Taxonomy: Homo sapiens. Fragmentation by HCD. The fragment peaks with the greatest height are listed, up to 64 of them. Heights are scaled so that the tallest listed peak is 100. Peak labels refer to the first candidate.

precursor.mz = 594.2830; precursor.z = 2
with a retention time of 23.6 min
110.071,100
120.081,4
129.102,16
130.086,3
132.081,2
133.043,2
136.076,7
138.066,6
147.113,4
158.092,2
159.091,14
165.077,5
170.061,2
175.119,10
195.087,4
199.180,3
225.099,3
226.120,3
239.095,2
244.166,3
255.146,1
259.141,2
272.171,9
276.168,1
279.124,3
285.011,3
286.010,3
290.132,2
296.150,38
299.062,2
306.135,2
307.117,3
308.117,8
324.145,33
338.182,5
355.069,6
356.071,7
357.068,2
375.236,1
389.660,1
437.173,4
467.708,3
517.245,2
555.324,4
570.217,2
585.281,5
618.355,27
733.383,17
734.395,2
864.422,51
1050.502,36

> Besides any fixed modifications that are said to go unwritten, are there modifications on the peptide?
None to report.

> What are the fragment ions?
- y1 +R, 175.12
- y2 +T, 276.17
- y3 +V, 375.24
- y6 +GSV, 618.36
- y7 +D, 733.38
- y8 +M, 864.42
- y9 +W, 1050.50
- b2 +HW, 324.15
- b4 +MD, 570.22
- y1-NH3, 158.09
- y2-NH3, 259.14
- y9-NH3^2, 517.25
- b2-H2O, 306.14
- b3-H2O, 437.17
- a2, 296.15
- p-H2O^2, 585.28
- imm H, 110.07
- imm W, 159.09

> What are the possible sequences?
HWMDGSVVTR [0.99]

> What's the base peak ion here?
Assignment for m/z 110.071: imm H, i.e. the immonium ion of histidine.

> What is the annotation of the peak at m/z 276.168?
The identity of the m/z 276.168 peak is y2: the last 2 residues (TR), charge 1+.